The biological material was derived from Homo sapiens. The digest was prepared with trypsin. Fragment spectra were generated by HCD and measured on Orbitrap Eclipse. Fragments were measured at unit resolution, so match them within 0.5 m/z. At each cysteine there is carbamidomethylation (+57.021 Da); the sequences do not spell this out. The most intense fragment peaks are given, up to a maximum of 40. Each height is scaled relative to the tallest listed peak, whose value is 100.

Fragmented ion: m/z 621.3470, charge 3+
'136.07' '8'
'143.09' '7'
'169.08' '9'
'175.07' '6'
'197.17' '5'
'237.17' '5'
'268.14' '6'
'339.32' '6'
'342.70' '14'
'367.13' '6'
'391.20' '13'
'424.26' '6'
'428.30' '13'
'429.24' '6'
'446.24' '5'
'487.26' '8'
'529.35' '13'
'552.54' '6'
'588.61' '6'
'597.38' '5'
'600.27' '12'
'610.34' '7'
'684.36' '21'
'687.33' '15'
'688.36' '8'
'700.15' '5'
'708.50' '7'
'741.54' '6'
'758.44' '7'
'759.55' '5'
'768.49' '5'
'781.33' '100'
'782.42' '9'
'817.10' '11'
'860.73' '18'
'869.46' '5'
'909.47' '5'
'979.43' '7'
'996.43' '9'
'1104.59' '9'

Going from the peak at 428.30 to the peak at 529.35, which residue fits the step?
Gap of 101.05 observed, consistent with residue mass 101.05 for threonine (T).

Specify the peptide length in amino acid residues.
It contains 19 residues.

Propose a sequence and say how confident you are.
* AASPPRPLLSNASATPVGR: 0.99

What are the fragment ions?
y(17)++ (860.73), y(7) (687.33), y(4) (428.30), y(5) (529.35), y(6) (600.27), y(16)++ (817.10), b(11) (1104.59), b(10)-NH3++ or b(10)-H2O++ (487.26), y(7) M+1 (688.36), y(8) (758.44), b(2) (143.09), b(5) (424.26), y(1) (175.07), b(12)++ (588.61), b(7)++ (339.32), y(15)++ (768.49)